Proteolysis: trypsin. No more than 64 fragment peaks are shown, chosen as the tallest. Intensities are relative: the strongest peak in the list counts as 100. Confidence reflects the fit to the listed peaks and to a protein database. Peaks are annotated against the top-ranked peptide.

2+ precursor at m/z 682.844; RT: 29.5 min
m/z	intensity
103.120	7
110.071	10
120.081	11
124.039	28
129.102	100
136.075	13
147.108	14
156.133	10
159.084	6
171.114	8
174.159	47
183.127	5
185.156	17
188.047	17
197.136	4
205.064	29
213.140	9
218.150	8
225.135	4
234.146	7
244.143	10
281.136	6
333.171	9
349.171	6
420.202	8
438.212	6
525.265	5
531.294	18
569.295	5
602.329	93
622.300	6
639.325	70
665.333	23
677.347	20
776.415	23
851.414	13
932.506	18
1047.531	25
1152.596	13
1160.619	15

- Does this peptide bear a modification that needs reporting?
  Yes, modified as follows: oxidation on M2.

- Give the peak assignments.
  - 129.102: y(1)-H2O+
- 205.064: b(2)+
- 1047.531: y(10)+
- 776.415: y(7)+
- 677.347: y(6)+
- 932.506: y(9)+
- 1160.619: y(11)+
- 234.146: y(2)+
- 349.171: y(3)+
- 525.265: b(6)-CH4SO+

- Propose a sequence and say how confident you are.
  GM(+15.99)IDGVVSQLDSK 90%

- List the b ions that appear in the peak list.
  b2.

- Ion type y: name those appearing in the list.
  y2, y3, y6, y7, y9, y10 and y11.

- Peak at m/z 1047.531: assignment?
  The ion at m/z 1047.531 is y(10)+, corresponding to the last 10 residues (DGVVSQLDSK), charge 1+.

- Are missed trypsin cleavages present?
  Count: 0.